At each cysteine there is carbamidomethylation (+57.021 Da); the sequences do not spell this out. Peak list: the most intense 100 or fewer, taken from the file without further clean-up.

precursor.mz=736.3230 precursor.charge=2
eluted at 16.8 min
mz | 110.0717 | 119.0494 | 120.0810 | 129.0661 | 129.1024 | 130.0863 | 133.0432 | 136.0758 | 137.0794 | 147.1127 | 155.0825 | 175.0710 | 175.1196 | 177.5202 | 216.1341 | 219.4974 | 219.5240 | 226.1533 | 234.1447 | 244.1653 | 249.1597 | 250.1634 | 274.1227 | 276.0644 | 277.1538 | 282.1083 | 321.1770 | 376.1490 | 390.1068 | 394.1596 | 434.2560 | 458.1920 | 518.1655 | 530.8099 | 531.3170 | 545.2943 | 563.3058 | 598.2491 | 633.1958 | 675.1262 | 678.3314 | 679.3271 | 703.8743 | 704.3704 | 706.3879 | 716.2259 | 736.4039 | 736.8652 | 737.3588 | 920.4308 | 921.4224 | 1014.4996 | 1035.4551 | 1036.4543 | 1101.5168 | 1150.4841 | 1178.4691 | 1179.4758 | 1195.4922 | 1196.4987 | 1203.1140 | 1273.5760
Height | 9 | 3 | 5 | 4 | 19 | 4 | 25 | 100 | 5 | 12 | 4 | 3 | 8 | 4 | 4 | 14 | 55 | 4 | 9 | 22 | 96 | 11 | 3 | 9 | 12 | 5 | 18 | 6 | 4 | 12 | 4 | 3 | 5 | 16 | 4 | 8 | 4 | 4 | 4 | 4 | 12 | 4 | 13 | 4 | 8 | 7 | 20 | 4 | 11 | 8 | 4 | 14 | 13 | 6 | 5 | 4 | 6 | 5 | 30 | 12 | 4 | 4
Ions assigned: y1 +K (147.11), y2 +S (234.14), y3 +S (321.18), y4 +I (434.26), y5 +T(fo) (563.31), y6 +D (678.33), y8 +NQ (920.43), y9 +D (1035.46), y10 +C (1195.49), y10++ (598.25), b2 +YI (277.15), y1-H2O (129.10), y1-NH3 (130.09), y2-H2O (216.13), y5-H2O (545.29), y10-NH3 (1178.47), a2 (249.16), internal SS (175.07), internal IC (274.12), internal CD (276.06), internal CDN (390.11), internal CDNQ (518.17), immonium C(cam) (133.04), immonium Y (136.08), immonium Y 13C (137.08), a2 13C (250.16), y9 13C (1036.45), y10-NH3 13C (1179.48), y10 13C (1196.50)
Top candidate: YICDNQDT(fo)ISSK
Assignment confidence: 90%
PTMs: formylation on T8 | Calculated mass: 1470.6297 Da | Backbone bonds with an ion: 9 of 11 | Protein: Albumin (ALB, P02769) | Measured neutral mass: 1470.631 Da | Order taken from the database: Y1-I2, N5-Q6

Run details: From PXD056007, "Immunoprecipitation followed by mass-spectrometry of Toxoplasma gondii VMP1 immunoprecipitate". Species of origin: Toxoplasma gondii RH. Experimental condition: strain: RH TIR1; material: tachyzoites grown in human foreskin fibroblasts; genotype: parental (RHTIR1); treatment: no auxin (IAA); time: 48 h post-infection; extract: anti-HA immunoprecipitate. The peptides result from digestion with trypsin. Acquired on Q Exactive HF with HCD.